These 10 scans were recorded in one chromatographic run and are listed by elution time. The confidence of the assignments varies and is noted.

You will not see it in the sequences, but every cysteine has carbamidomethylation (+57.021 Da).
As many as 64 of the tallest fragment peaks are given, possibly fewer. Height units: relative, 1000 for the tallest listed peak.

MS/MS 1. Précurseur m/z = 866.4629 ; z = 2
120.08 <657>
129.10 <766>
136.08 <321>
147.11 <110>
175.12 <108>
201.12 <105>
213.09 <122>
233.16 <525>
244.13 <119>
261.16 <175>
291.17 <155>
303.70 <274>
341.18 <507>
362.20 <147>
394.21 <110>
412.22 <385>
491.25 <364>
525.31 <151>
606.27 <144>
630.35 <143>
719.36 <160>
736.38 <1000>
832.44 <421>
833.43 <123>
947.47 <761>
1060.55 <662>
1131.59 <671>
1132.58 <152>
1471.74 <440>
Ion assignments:
| m/z | ion |
|---|---|
| 147.11 | y1 |
| 291.17 | y3 |
| 362.20 | y4 |
| 491.25 | y5 |
| 606.27 | y6 |
| 719.36 | y7 |
| 832.44 | y8 |
| 947.47 | y9 |
| 1060.55 | y10 |
| 1131.59 | y11 |
| 630.35 | y12(2+) |
| 736.38 | y14(2+) |
| 261.16 | b2 |
| 129.10 | y1-H2O |
| 233.16 | a2 |
| 213.09 | int(PD) |
| 244.13 | int(DK) |
| 341.18 | int(PDK) |
| 412.22 | int(PDKA) |
| 525.31 | int(PDKAI) |
| 120.08 | immonium F |
Interpretation: FLPDKAIDLLDEAGSK, 99%
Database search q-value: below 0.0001
Protein match: ATP-dependent Clp protease ATP-binding subunit (IGS65_005135, A0AAX1JZI0)
Residues: 337-352
Protein's organism: Streptococcus mutans

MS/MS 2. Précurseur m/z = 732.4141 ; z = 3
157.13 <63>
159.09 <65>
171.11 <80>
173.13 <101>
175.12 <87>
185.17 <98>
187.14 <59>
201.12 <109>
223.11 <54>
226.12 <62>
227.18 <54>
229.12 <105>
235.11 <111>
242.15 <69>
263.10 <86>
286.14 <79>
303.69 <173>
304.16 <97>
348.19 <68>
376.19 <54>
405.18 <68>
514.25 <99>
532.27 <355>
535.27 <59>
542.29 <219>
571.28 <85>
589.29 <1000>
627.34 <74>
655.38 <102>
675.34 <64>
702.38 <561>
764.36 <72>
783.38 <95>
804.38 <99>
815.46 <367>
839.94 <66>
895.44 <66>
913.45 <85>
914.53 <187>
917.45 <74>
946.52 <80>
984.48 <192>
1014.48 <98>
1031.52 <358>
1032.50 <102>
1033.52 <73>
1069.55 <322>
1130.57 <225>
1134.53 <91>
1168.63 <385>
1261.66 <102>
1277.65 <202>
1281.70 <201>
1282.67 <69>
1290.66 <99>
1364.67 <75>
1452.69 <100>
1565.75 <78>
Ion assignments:
| m/z | ion |
|---|---|
| 348.19 | y4 |
| 532.27 | y6 |
| 589.29 | y7 |
| 702.38 | y8 |
| 815.46 | y9 |
| 914.53 | y10 |
| 171.11 | b2 |
| 286.14 | b3 |
| 514.25 | b5 |
| 627.34 | b6 |
| 1069.55 | b10 |
| 535.27 | b10(2+) |
| 1168.63 | b11 |
| 1281.70 | b12 |
| 571.28 | y7-H2O |
| 201.12 | int(ID-CO) |
| 227.18 | int(II) |
| 229.12 | int(ID) |
Interpretation: GIDLDIKQGEVLVIIGPSGSGK, 99%
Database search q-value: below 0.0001
Protein match: Amino acid ABC transporter ATP-binding protein (IGS65_005115, A0AAX1K0P0)
Residues: 23-44
Protein's organism: Streptococcus mutans

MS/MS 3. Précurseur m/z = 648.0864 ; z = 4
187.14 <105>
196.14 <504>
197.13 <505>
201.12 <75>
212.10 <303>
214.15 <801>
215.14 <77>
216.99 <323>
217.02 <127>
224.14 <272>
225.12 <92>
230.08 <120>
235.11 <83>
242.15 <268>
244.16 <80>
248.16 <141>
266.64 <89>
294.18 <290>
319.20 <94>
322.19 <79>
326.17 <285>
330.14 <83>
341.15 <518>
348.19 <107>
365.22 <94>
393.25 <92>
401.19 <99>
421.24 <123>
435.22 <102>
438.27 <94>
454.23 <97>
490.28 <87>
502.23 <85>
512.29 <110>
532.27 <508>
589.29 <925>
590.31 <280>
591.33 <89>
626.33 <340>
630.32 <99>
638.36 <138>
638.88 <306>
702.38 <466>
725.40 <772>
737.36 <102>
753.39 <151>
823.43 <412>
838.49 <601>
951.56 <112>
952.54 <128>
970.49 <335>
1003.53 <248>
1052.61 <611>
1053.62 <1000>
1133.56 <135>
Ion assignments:
| m/z | ion |
|---|---|
| 348.19 | y4 |
| 435.22 | y5 |
| 532.27 | y6 |
| 266.64 | y6(2+) |
| 589.29 | y7 |
| 702.38 | y8 |
| 1003.53 | y11 |
| 630.32 | y24(4+) |
| 322.19 | b3 |
| 823.43 | b8 |
| 970.49 | b9 |
| 1133.56 | b10 |
| 737.36 | b13(2+) |
| 490.28 | b5-H2O |
| 341.15 | int(PNE) |
Interpretation: ALHSVSIDFYPNEITSLIGPSGSGK, 90%
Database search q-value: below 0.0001
Protein match: Phosphate import ATP-binding protein PstB 1 (pstB1, Q8DU24)
Residues: 20-44
Protein's organism: Streptococcus mutans
Probable co-eluting peptide: QITLIVNFAFK [z=2] - b2 242.15, y2 294.18, y4 512.29, y5 626.33, y6 725.40, y7 838.49, y8 951.56, y9 1052.61

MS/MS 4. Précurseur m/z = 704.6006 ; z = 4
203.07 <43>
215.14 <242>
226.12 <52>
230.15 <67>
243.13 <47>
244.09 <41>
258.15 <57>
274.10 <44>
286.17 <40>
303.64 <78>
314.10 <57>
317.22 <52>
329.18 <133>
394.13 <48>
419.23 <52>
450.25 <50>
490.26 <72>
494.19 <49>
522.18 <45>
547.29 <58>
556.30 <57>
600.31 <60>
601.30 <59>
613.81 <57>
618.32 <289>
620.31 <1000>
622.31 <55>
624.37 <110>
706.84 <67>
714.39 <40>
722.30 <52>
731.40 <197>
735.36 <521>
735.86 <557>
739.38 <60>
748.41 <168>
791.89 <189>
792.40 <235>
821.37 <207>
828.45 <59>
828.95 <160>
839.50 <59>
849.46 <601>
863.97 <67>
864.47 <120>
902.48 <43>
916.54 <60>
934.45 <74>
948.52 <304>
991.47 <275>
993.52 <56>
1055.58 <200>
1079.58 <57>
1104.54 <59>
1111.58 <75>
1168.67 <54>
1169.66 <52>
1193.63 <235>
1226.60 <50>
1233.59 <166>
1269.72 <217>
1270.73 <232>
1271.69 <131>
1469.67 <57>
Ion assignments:
| m/z | ion |
|---|---|
| 620.31 | y5 |
| 748.41 | y6 |
| 849.46 | y7 |
| 948.52 | y8 |
| 1111.58 | y9 |
| 556.30 | y9(2+) |
| 1226.60 | y10 |
| 613.81 | y10(2+) |
| 706.84 | y12(2+) |
| 735.36 | y13(2+) |
| 791.89 | y14(2+) |
| 203.07 | b2 |
| 722.30 | b6 |
| 821.37 | b7 |
| 934.45 | b8 |
| 991.47 | b9 |
| 1104.54 | b10 |
| 1233.59 | b11 |
| 547.29 | y9-H2O(2+) |
| 314.10 | b3-H2O |
| 215.14 | int(LE-CO) |
| 230.15 | int(TK) |
| 243.13 | int(LE) |
| 244.09 | int(GAD) |
| 394.13 | int(DDY) |
| 490.26 | int(FDKV) |
| 735.86 | y13(2+) M+1 |
Interpretation: DSEFDKVIGLEIGADDYVTKPFSNR, 99%
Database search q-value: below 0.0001
Protein match: Transcriptional regulatory protein WalR (covR, Q93MY4)
Residues: 82-106
Protein's organism: Streptococcus mutans
Probable co-eluting peptide: QAYIAAIVSGLAGDTITITDSKGHIVAK [z=4] - y3 317.22, b6 618.32, y8 839.50, y10 1055.58, y11 1168.67, y12 1269.72

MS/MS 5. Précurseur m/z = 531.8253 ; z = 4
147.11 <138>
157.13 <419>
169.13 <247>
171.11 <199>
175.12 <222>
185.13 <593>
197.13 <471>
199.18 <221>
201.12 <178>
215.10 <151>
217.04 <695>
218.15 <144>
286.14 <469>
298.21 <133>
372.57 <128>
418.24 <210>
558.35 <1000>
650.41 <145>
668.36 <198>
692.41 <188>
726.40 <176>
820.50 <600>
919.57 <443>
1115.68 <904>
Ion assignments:
| m/z | ion |
|---|---|
| 175.12 | y1 |
| 692.41 | y5 |
| 820.50 | y6 |
| 919.57 | y7 |
| 1115.68 | y9 |
| 558.35 | y9(2+) |
| 372.57 | y9(3+) |
| 650.41 | y11(2+) |
| 185.13 | b2 |
| 298.21 | b3 |
| 726.40 | b7 |
| 157.13 | a2 |
| 169.13 | int(PV-CO) |
| 171.11 | int(VA) |
| 197.13 | int(PV) |
| 215.10 | int(DV) |
| 286.14 | int(ADV) |
Interpretation: LALLEADVALPVVKEFIKR, 99%
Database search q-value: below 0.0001
Protein match: Signal recognition particle protein (ffh, Q54431)
Residues: 37-55
Protein's organism: Streptococcus mutans

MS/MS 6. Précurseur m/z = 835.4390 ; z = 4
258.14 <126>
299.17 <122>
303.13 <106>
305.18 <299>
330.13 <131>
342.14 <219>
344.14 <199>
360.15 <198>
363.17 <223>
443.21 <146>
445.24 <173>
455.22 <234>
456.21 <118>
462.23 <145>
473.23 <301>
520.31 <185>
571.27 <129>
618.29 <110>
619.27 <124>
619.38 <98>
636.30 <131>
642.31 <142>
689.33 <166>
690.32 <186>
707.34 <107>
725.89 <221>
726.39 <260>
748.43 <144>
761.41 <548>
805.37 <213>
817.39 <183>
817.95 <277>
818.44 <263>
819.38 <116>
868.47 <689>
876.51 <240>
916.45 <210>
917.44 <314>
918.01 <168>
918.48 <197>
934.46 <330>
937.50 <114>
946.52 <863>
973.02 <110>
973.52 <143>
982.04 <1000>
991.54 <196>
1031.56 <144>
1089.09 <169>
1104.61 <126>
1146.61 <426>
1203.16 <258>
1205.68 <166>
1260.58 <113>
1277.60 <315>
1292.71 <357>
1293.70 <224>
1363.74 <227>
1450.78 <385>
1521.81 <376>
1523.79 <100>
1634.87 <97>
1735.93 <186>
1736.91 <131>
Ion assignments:
| m/z | ion |
|---|---|
| 305.18 | y3 |
| 520.31 | y5 |
| 619.38 | y6 |
| 748.43 | y7 |
| 876.51 | y8 |
| 991.54 | y9 |
| 1104.61 | y10 |
| 1205.68 | y11 |
| 1292.71 | y12 |
| 1363.74 | y13 |
| 1450.78 | y14 |
| 725.89 | y14(2+) |
| 1521.81 | y15 |
| 761.41 | y15(2+) |
| 1634.87 | y16 |
| 817.95 | y16(2+) |
| 1735.93 | y17 |
| 868.47 | y17(2+) |
| 918.01 | y18(2+) |
| 946.52 | y19(2+) |
| 982.04 | y20(2+) |
| 1031.56 | y21(2+) |
| 1089.09 | y22(2+) |
| 726.39 | y22(3+) |
| 1146.61 | y23(2+) |
| 1203.16 | y24(2+) |
| 303.13 | b3 |
| 360.15 | b4 |
| 473.23 | b5 |
| 636.30 | b6 |
| 707.34 | b7 |
| 934.46 | b9 |
| 1277.60 | b12 |
| 973.52 | y9-H2O |
| 937.50 | y19-H2O(2+) |
| 973.02 | y20-H2O(2+) |
| 342.14 | b4-H2O |
| 455.22 | b5-H2O |
| 456.21 | b5-NH3 |
| 618.29 | b6-H2O |
| 619.27 | b6-NH3 |
| 689.33 | b7-H2O |
| 690.32 | b7-NH3 |
| 817.39 | b8-H2O |
| 916.45 | b9-H2O |
| 917.44 | b9-NH3 |
| 1260.58 | b12-NH3 |
| 445.24 | a5 |
| 258.14 | int(KE) |
| 299.17 | int(AQV) |
| 330.13 | int(DDV) |
| 344.14 | int(IDD) |
| 363.17 | int(YAQ) |
| 443.21 | int(VIDD) |
| 462.23 | int(YAQV) |
Interpretation: SNTGIYAQVIDDVAGVTLASASTLDKEVSKGTK, 99%
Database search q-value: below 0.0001
Protein match: Large ribosomal subunit protein uL18 (rplR, Q8DS29)
Residues: 36-68
Protein's organism: Streptococcus mutans

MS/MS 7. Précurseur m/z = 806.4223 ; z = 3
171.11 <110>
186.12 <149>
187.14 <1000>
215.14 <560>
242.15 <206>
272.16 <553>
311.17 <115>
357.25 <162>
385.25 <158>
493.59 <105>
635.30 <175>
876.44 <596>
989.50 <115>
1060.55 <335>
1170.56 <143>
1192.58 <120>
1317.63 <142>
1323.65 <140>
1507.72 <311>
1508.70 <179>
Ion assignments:
| m/z | ion |
|---|---|
| 635.30 | y5 |
| 876.44 | y8 |
| 989.50 | y9 |
| 1060.55 | y10 |
| 1507.72 | y14 |
| 215.14 | b2 |
| 272.16 | b3 |
| 385.25 | b4 |
| 187.14 | a2 |
| 357.25 | a4 |
| 171.11 | int(IG) |
| 242.15 | int(QL) |
Interpretation: TIGIIGGGQLGQMMAIAAVYMGHK, 90%
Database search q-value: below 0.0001
Protein match: N5-carboxyaminoimidazole ribonucleotide synthase (purK, A0AAX1K281)
Residues: 6-29
Protein's organism: Streptococcus mutans

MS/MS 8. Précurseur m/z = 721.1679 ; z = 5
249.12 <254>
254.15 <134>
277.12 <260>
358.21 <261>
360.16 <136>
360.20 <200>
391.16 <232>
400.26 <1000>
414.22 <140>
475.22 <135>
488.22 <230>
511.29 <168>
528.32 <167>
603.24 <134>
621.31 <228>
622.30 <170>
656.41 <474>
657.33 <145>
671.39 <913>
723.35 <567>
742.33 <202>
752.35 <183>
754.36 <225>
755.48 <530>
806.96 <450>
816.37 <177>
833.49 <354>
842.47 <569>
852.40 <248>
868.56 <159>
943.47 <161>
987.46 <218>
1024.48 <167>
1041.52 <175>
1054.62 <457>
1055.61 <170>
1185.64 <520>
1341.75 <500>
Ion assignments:
| m/z | ion |
|---|---|
| 400.26 | y4 |
| 528.32 | y5 |
| 656.41 | y6 |
| 755.48 | y7 |
| 868.56 | y8 |
| 1054.62 | y10 |
| 1185.64 | y11 |
| 1341.75 | y13 |
| 671.39 | y13(2+) |
| 806.96 | y16(2+) |
| 842.47 | y17(2+) |
| 657.33 | b6 |
| 1041.52 | b10 |
| 511.29 | y5-NH3 |
| 833.49 | y17-H2O(2+) |
| 1024.48 | b10-NH3 |
| 249.12 | int(FE-CO) |
| 254.15 | int(PGV) |
| 277.12 | int(FE) |
| 360.16 | int(PDF) |
| 391.16 | int(FEN) |
| 488.22 | int(FENP) |
Interpretation: TVVWNGPMGVFENPDFQAGTIGVMDAIVKQPGVK, 90%
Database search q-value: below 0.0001
Protein match: Phosphoglycerate kinase (pgk, Q8DVV2)
Residues: 316-349
Protein's organism: Streptococcus mutans

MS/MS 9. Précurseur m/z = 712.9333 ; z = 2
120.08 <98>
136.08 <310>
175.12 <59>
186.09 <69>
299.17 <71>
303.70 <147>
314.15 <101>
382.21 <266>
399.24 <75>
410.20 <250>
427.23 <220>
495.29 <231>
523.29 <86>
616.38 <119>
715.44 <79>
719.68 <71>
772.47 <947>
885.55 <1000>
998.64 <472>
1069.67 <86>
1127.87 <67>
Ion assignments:
| m/z | ion |
|---|---|
| 175.12 | y1 |
| 616.38 | y6 |
| 715.44 | y7 |
| 772.47 | y8 |
| 885.55 | y9 |
| 998.64 | y10 |
| 1069.67 | y11 |
| 427.23 | b5 |
| 399.24 | y4-NH3 |
| 410.20 | b5-NH3 |
| 523.29 | b6-NH3 |
| 186.09 | int(AN) |
| 299.17 | int(NAI) |
| 314.15 | int(GANA) |
Interpretation: LGANAILGVSIAVAR, 99%
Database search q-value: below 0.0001
Protein match: Enolase (eno, Q8DTS9)
Residues: 106-120
Protein's organism: Streptococcus mutans

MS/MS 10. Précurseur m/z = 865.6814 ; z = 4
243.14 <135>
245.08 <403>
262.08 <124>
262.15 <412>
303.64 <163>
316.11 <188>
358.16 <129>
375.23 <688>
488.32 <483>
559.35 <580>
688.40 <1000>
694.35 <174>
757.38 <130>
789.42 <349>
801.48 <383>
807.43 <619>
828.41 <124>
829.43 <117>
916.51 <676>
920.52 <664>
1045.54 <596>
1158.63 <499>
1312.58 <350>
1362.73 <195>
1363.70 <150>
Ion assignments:
| m/z | ion |
|---|---|
| 262.15 | y2 |
| 375.23 | y3 |
| 488.32 | y4 |
| 559.35 | y5 |
| 688.40 | y6 |
| 801.48 | y7 |
| 916.51 | y8 |
| 1045.54 | y9 |
| 1158.63 | y10 |
| 1362.73 | y12 |
| 694.35 | b6 |
| 807.43 | b7 |
| 920.52 | b8 |
| 789.42 | b7-H2O |
| 243.14 | int(LE) |
| 245.08 | int(DE) |
| 316.11 | int(DEA) |
| 358.16 | int(LDE) |
Interpretation: LNHVETLILDEADEM(ox)LNMGFLEDIEAIISR, 45%; alternatively LNHVETLILDEADEMLNM(ox)GFLEDIEAIISR, 45%
Protein match: DEAD-box ATP-dependent RNA helicase CshA (cshA, A0AAX1K0W5)
Residues: 141-170
Protein's organism: Streptococcus mutans

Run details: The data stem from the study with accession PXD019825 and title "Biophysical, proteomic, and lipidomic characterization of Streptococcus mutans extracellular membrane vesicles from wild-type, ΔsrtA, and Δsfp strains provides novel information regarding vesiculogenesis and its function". The sample material stems from Streptococcus mutans serotype C. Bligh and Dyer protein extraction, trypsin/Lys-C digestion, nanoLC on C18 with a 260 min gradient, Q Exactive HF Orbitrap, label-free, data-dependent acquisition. Conditions of this sample: material: cytoplasmic membrane; medium: Terleckyj defined medium; genotype: srtA deletion. Digested with trypsin. For these measurements the instrument was Q Exactive HF.